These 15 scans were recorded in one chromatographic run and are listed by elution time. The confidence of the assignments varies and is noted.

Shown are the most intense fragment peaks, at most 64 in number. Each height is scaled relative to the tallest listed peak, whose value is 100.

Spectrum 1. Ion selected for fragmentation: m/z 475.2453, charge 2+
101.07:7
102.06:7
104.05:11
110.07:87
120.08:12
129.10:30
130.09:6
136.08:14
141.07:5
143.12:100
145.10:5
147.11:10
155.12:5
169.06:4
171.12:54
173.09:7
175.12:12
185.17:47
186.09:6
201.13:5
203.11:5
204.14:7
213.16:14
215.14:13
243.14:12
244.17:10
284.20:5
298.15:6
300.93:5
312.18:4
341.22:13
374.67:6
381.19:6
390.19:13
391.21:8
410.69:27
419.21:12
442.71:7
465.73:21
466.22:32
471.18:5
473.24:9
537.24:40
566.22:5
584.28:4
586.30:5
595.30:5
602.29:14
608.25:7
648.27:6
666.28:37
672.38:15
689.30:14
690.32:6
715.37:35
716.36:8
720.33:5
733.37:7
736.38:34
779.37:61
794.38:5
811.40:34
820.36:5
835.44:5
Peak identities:
mz,ion
147.11,y1 +K
204.14,y2 +G
537.24,y5 +GM[+15.9949]E
666.28,y6 +E
779.37,y7 +L
390.19,y7++
171.12,b2 +AV
284.20,b3 +L
129.10,y1-H2O
130.09,y1-NH3
473.24,y5-CH4SO
602.29,y6-CH4SO
648.27,y6-H2O
715.37,y7-CH4SO
381.19,y7-H2O++
143.12,a2
102.06,imm(E)
104.05,imm(M)
Proposed sequence: AVLEGM[+15.9949]EGK
Match probability: 95%
Modified residues: oxidation on M6
Formula: C39H68N10O15S
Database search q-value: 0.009

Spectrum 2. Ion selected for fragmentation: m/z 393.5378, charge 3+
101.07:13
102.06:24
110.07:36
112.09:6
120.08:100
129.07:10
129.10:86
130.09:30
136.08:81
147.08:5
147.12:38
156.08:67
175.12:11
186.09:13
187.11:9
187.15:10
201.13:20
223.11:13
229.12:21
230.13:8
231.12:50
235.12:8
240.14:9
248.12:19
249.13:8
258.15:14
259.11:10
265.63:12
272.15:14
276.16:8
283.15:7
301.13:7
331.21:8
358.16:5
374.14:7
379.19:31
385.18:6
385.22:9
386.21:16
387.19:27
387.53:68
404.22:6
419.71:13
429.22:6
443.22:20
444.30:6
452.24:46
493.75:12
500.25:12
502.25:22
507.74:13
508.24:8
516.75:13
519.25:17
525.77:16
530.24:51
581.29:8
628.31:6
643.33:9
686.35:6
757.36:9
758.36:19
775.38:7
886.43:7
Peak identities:
mz,ion
147.12,y1 +K
276.16,y2 +E
404.22,y3 +Q
519.25,y4 +D
452.24,y7++ +DRL
525.77,y8++ +F
775.38,b6
516.75,b8++ +QE
129.10,y1-H2O
130.09,y1-NH3
258.15,y2-H2O
386.21,y3-H2O
387.19,y3-NH3
259.11,b2-NH3
374.14,b3-NH3
530.24,b4-NH3
265.63,b4-NH3++
643.33,b5-NH3
758.36,b6-NH3
379.19,b6-H2O++
886.43,b7-NH3
443.22,b7-H2O++
507.74,b8-H2O++
508.24,b8-NH3++
101.07,a1
387.53,precursor-H2O+++
201.13,internal-LD-CO
229.12,internal-LD
385.22,internal-DRL
500.25,internal-DRLD
102.06,imm(E)
112.09,imm(R-NH3)
120.08,imm(F)
Proposed sequence: QFDRLDQEK
Match probability: 99%
Modified residues: none
Formula: C50H79N15O18
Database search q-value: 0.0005

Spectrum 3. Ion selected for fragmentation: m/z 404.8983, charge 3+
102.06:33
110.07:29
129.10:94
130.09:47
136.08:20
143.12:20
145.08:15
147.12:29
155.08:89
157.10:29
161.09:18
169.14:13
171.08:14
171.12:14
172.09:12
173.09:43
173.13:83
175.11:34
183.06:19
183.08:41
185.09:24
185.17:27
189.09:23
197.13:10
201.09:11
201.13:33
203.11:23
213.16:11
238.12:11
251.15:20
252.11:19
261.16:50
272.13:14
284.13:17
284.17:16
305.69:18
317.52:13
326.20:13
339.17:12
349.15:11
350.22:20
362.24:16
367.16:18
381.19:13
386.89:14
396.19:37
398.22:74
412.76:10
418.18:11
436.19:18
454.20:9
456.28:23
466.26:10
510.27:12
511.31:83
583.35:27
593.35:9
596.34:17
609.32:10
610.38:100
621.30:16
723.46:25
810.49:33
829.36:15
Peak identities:
mz,ion
147.12,y1 +K
261.16,y2 +N
398.22,y3 +H
511.31,y4 +L
610.38,y5 +V
305.69,y5++
723.46,y6 +I
362.24,y6++
810.49,y7 +S
456.28,y8++ +T
201.09,b2 +EA
129.10,y1-H2O
130.09,y1-NH3
381.19,y3-NH3
593.35,y5-NH3
183.08,b2-H2O
284.13,b3-H2O
102.06,a1
173.09,a2
161.09,internal-TS-CO
171.08,internal-TS-H2O
173.13,internal-SI-CO
175.11,internal-TT-CO
185.09,internal-TT-H2O
185.17,internal-IV-CO
189.09,internal-TS
201.13,internal-SI
203.11,internal-TT
213.16,internal-IV
251.15,internal-LH
252.11,internal-HN
350.22,internal-VLH
110.07,imm(H)
Proposed sequence: EATTSIVLHNK
Match probability: 90%
Alternative assignments: EATTSLVLHNK (prob. 10%)
The sequence fits with Ile and with Leu.
Modified residues: none
Formula: C52H89N15O18
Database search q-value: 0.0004

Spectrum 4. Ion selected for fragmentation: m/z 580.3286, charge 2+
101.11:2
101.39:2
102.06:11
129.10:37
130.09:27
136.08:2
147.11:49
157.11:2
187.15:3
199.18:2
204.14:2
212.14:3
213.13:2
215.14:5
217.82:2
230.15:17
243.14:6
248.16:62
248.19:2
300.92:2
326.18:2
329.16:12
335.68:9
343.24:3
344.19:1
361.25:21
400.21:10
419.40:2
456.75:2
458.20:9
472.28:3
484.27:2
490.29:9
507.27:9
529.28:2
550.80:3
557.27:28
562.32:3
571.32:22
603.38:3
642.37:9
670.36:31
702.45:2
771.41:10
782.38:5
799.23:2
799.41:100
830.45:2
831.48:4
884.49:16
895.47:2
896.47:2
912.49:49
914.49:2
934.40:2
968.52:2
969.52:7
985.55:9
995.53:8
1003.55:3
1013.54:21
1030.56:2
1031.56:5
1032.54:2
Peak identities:
mz,ion
147.11,y1 +K
248.16,y2 +T
361.25,y3 +L
490.29,y4 +E
603.38,y5 +I
702.45,y6 +V
1003.55,y9 +GDE
329.16,b3 +RGD
458.20,b4 +E
557.27,b5 +V
670.36,b6 +I
335.68,b6++
799.41,b7 +E
400.21,b7++
912.49,b8 +L
456.75,b8++
1013.54,b9 +T
507.27,b9++
129.10,y1-H2O
130.09,y1-NH3
230.15,y2-H2O
343.24,y3-H2O
472.28,y4-H2O
782.38,b7-NH3
995.53,b9-H2O
529.28,a5
642.37,a6
771.41,a7
884.49,a8
985.55,a9
571.32,precursor-H2O++
187.15,internal-LT-CO
215.14,internal-LT
243.14,internal-IE
326.18,internal-ELT-H2O
344.19,internal-ELT
101.11,imm(K)
102.06,imm(E)
Proposed sequence: RGDEVIELTK
Match probability: 99%
Modified residues: none
Formula: C49H86N14O18
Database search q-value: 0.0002
Taxon: Carnobacterium divergens

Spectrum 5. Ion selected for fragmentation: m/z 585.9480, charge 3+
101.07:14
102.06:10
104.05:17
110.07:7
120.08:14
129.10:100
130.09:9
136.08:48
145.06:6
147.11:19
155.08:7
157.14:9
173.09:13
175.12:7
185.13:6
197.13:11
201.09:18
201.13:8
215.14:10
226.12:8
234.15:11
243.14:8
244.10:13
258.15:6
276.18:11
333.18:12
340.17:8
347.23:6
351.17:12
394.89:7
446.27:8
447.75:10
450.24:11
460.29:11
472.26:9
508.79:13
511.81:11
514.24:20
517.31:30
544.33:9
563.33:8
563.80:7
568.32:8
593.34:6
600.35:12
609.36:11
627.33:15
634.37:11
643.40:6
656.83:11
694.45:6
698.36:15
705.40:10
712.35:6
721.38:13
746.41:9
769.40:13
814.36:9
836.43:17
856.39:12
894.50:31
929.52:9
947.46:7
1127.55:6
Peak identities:
mz,ion
147.11,y1 +K
351.17,y3 +GM[+15.9949]
514.24,y4 +Y
627.33,y5 +L
698.36,y6 +A
769.40,y7 +A
145.06,b2 +GS
856.39,b9
129.10,y1-H2O
130.09,y1-NH3
450.24,y4-CH4SO
563.33,y5-CH4SO
634.37,y6-CH4SO
705.40,y7-CH4SO
226.12,internal-GPA
101.07,imm(Q)
104.05,imm(M)
136.08,imm(Y)
Proposed sequence: GSQDDKGPAMAALYGM[+15.9949]K
Match probability: 99%
Modified residues: oxidation on M16
Formula: C73H118N20O26S2
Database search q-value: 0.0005
Probably co-isolated: RAGKPLAPGANPSYQDGAFLGEK/4 at m/z 586.82, with y3 333.18, y4 446.27, y5 593.34, b7 694.45, y8 836.43, y10 1127.55

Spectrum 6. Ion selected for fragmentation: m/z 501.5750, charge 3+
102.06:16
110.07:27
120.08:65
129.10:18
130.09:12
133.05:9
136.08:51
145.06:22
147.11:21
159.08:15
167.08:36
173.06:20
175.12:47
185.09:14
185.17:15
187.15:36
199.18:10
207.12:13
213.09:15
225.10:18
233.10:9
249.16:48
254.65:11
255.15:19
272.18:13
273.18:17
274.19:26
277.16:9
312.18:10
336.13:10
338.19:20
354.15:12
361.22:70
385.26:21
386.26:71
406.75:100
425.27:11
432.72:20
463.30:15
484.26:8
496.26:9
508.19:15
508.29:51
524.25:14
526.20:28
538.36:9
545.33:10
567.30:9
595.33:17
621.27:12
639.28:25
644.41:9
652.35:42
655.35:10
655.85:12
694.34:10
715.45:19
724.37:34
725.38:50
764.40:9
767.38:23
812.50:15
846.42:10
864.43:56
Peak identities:
mz,ion
175.12,y1 +R
524.25,y4 +YGE
639.28,y5 +D
767.38,y6 +K
864.43,b7
432.72,b7++
621.27,y5-H2O
846.42,b7-H2O
102.06,imm(E)
120.08,imm(F)
136.08,imm(Y)
Proposed sequence: [-17.0265]-QFYKADKDYGER
Match probability: 90%
Modified residues: cyclisation to pyroglutamate on the N-terminus
Formula: C68H95N17O22
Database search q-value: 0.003

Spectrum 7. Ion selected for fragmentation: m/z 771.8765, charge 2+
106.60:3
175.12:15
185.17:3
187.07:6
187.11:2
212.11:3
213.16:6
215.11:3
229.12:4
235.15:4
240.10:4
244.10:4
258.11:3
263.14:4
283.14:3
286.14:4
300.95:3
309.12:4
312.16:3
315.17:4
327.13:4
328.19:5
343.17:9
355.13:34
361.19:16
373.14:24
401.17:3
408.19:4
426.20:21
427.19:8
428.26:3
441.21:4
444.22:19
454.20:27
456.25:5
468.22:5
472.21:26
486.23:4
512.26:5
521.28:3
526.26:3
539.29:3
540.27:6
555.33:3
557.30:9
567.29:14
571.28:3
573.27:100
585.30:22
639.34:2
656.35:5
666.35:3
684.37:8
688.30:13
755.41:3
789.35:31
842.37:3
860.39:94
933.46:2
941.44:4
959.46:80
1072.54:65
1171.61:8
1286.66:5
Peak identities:
mz,ion
175.12,y1 +R
263.14,b2 +VY
408.19,y6-NH3++
235.15,a2
Proposed sequence: VYFAETYDEHLR
Match probability: 60%
Alternative assignments: none of these (prob. 40%)

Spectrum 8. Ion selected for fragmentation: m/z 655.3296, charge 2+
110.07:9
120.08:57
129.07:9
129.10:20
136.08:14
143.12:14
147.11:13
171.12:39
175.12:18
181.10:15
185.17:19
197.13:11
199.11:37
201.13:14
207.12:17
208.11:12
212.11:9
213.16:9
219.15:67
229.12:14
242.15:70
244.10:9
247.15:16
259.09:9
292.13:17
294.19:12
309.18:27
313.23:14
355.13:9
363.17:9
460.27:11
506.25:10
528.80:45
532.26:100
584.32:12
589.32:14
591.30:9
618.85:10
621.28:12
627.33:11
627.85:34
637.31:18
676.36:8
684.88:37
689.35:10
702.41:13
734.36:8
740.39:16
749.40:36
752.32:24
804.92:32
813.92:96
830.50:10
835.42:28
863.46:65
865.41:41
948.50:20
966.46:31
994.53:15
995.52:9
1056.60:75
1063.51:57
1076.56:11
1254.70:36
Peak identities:
mz,ion
147.11,y1 +K
506.25,y4 +ETE
621.28,y5 +D
752.32,y6 +M
865.41,y7 +L
966.46,y8 +T
1063.51,y9 +P
532.26,y9++
247.15,b2 +FV
129.10,y1-H2O
219.15,a2
120.08,imm(F)
Proposed sequence: FVPTLMDETEK
Match probability: 99%
Modified residues: none
Formula: C58H92N12O20S
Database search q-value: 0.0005

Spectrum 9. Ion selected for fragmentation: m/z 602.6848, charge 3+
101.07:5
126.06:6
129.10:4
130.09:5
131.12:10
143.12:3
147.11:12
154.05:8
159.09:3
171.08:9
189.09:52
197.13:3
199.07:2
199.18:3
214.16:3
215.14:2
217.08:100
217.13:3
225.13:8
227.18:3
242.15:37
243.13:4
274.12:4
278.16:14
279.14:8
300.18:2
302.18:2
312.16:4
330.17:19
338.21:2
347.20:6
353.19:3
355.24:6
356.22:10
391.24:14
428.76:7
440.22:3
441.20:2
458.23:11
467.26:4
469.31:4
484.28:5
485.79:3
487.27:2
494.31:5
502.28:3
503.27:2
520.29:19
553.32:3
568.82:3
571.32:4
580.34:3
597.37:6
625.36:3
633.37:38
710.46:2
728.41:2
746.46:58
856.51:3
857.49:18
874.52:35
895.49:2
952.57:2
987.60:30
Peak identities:
mz,ion
553.32,y4
895.49,y7 +NDI
568.82,y9++ +LQ
625.36,y10++ +I
503.27,y8-H2O++
143.12,a2
159.09,imm(W)
Proposed sequence: GLSWIILQNDIHIQR
Match probability: 90%
Modified residues: none
Formula: C82H132N24O22
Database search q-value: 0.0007

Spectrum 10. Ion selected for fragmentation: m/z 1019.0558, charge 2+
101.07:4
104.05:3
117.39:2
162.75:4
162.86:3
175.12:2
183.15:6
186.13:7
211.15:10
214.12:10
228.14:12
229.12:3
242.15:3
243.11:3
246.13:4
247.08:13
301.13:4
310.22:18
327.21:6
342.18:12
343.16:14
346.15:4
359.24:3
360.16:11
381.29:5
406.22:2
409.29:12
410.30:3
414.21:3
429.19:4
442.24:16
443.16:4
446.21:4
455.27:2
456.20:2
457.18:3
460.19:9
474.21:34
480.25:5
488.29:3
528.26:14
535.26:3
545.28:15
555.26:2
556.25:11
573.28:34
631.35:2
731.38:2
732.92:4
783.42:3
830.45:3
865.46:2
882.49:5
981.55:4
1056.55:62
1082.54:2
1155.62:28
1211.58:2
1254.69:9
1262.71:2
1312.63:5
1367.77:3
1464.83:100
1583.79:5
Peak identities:
mz,ion
175.12,y1 +R
359.24,y3 +AL
488.29,y4 +E
731.38,y6 +NE
830.45,y7 +V
1056.55,y9 +PE
1155.62,y10 +V
1254.69,y11 +V
1367.77,y12 +L
1464.83,y13 +P
732.92,y13++
247.08,b2 +MD
360.16,b3 +L
474.21,b4 +N
573.28,b5 +V
783.42,b7 +PL
882.49,b8 +V
456.20,b4-H2O
555.26,b5-H2O
556.25,b5-NH3
865.46,b8-NH3
446.21,a4
545.28,a5
183.15,internal-PL-CO
186.13,internal-NV-CO
211.15,internal-PL
214.12,internal-NV
228.14,internal-LN
229.12,internal-DL
310.22,internal-VPL
327.21,internal-LNV
343.16,internal-DLN
409.29,internal-VPLV
442.24,internal-DLNV
104.05,imm(M)
Proposed sequence: MDLNVPLVVPEVNEEALR
Match probability: 99%
Modified residues: none
Formula: C89H149N23O29S
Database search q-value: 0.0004
Taxon: Carnobacterium divergens

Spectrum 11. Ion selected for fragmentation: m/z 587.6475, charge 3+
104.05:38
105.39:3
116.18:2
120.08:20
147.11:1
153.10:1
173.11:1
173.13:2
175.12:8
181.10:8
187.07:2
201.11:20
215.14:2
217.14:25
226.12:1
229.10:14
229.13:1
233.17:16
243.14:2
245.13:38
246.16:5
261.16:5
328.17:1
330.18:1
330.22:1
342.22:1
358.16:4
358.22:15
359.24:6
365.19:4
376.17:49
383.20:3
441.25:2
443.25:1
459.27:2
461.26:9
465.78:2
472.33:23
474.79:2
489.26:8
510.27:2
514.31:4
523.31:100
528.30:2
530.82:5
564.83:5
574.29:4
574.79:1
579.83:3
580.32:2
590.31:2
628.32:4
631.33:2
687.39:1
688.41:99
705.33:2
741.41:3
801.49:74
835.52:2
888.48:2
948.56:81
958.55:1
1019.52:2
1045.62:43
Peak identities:
mz,ion
175.12,y1 +R
246.16,y2 +A
628.32,y6
741.41,y7 +I
888.48,y8 +F
1019.52,y9 +M
510.27,y9++
574.79,y10++ +E
631.33,y11++ +L
187.07,b2 +EG
229.13,y2-NH3
383.20,b4-H2O
104.05,imm(M)
120.08,imm(F)
Proposed sequence: EGLTVLEMFISTHGAR
Match probability: 90%
Modified residues: none
Formula: C77H125N21O24S
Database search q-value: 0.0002
Taxon: Carnobacterium divergens

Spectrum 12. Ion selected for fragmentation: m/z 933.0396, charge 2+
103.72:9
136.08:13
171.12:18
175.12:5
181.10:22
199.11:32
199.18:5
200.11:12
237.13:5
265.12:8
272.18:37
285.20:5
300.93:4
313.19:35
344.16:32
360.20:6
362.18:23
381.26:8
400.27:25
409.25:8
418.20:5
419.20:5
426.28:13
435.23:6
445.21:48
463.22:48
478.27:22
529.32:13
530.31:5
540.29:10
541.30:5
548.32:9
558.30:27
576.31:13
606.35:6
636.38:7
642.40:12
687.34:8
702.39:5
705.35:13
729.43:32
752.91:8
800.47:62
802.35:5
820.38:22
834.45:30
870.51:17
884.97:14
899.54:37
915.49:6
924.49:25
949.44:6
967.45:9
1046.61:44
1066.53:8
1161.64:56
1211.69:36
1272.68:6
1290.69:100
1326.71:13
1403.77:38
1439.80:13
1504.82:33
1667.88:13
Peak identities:
mz,ion
870.51,y8
1211.69,y11 +PML
606.35,y11++
1326.71,y12 +D
1439.80,y13 +L
200.11,b2 +QA
313.19,b3 +L
426.28,b4 +I
409.25,b4-NH3
636.38,b6-H2O
285.20,a3
Proposed sequence: QALILDPMLPVELGEVK
Match probability: 90%
Modified residues: none
Formula: C85H145N19O25S
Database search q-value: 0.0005
Taxon: Carnobacterium divergens

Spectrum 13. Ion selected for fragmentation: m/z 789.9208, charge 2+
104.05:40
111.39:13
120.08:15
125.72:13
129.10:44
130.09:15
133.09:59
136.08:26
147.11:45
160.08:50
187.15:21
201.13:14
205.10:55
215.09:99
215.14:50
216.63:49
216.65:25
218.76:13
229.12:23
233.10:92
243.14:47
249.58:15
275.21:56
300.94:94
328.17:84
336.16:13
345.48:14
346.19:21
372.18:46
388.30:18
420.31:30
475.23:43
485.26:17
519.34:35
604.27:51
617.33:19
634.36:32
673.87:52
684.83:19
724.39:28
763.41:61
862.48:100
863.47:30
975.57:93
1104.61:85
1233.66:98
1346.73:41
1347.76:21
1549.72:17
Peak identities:
mz,ion
147.11,y1 +K
275.21,y2 +K
388.30,y3 +I
519.34,y4 +M
634.36,y5 +D
763.41,y6 +E
862.48,y7 +V
975.57,y8 +I
1104.61,y9 +E
1233.66,y10 +E
617.33,y10++
1346.73,y11 +L
673.87,y11++
724.39,y12++ +T
233.10,b2 +MT
346.19,b3 +L
475.23,b4 +E
604.27,b5 +E
129.10,y1-H2O
130.09,y1-NH3
215.09,b2-H2O
328.17,b3-H2O
205.10,a2
187.15,internal-TL-CO
201.13,internal-VE-CO
215.14,internal-TL
229.12,internal-VE
243.14,internal-LE
372.18,internal-LEE
104.05,imm(M)
Proposed sequence: MTLEEIVEDMIKK
Match probability: 99%
Modified residues: none
Formula: C68H119N15O23S2
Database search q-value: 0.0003
Taxon: Carnobacterium divergens

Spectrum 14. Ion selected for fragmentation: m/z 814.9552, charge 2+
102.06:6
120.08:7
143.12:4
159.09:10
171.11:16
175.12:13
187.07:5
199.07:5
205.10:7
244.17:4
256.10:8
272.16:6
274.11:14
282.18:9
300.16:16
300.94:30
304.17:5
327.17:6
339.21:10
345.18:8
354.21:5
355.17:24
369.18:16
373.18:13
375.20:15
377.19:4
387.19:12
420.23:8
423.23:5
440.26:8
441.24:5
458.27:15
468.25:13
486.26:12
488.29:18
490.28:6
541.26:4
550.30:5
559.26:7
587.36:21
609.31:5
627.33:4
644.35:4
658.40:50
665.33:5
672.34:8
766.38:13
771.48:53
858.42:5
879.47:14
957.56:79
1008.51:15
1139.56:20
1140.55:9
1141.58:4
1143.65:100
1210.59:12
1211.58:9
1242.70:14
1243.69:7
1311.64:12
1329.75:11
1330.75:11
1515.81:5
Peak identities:
mz,ion
175.12,y1 +R
304.17,y2 +E
375.20,y3 +A
488.29,y4 +L
587.36,y5 +V
658.40,y6 +A
771.48,y7 +L
957.56,y8 +W
1143.65,y9 +W
1242.70,y10 +V
1329.75,y11 +S
1515.81,y13 +GE
171.11,b2 +IG
300.16,b3 +E
387.19,b4 +S
486.26,b5 +V
672.34,b6 +W
858.42,b7 +W
369.18,b4-H2O
468.25,b5-H2O
143.12,a2
272.16,a3
458.27,a5
644.35,a6
187.07,internal-GE
256.10,internal-GES-H2O
274.11,internal-GES
373.18,internal-GESV
102.06,imm(E)
159.09,imm(W)
1330.75,y11 M+1
Proposed sequence: IGESVWWLAVLAER
Match probability: 99%
Modified residues: none
Formula: C77H117N19O20
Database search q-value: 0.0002
Taxon: Carnobacterium divergens
Probably co-isolated: FGITAMEITDEVFR/2 at m/z 814.91, with b2 205.10, y4 550.30, y5 665.33, y6 766.38, y7 879.47, y8 1008.51, y9 1139.56, y10 1210.59, y11 1311.64

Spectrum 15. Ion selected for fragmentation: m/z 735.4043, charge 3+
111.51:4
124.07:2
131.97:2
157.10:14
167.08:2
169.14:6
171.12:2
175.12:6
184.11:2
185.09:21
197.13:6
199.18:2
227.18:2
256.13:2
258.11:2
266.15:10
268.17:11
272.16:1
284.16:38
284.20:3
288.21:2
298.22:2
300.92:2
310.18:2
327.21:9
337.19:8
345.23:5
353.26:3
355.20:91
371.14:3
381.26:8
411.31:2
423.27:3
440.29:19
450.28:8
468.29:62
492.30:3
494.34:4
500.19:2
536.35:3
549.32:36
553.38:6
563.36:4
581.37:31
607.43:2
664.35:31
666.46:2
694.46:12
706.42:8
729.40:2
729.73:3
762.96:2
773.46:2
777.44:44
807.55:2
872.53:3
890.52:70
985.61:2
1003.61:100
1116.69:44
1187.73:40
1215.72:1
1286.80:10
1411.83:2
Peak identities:
mz,ion
175.12,y1 +R
773.46,y6
872.53,y7 +V
985.61,y8 +L
1215.72,y10 +TE
1411.83,y12 +PV
706.42,y12++
762.96,y13++ +L
549.32,y9-NH3++
371.14,b3-NH3
500.19,b4-NH3
729.40,precursor-H2O+++
729.73,precursor-NH3+++
Proposed sequence: QMQEYLPVTELVEEVLKR
Match probability: 90%
Modified residues: none
Formula: C98H162N24O31S
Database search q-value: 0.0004
Taxon: Carnobacterium divergens
Probably co-isolated: SPVAIIILDGFGLR/2 at m/z 735.95, with b2 185.09, b3 284.16, y2 288.21, y3 345.23, b4 355.20, b5 468.29, y4 492.30, b6 581.37, y6 664.35, b7 694.46, y7 777.44, b8 807.55, y8 890.52, y9 1003.61, y10 1116.69, y11 1187.73, y12 1286.80

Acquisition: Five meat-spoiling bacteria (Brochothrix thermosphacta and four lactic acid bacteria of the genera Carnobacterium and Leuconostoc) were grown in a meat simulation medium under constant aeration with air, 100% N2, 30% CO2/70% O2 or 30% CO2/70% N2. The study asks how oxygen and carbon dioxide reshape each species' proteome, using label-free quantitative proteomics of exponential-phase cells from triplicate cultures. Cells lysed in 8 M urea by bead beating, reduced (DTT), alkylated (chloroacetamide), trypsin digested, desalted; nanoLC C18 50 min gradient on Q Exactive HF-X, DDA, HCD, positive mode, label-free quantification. The sample: material: bacterial cells; medium: meat simulation medium; time: exponential growth phase. For digestion, trypsin was used. Instrument = Q Exactive HF-X; fragmentation = HCD.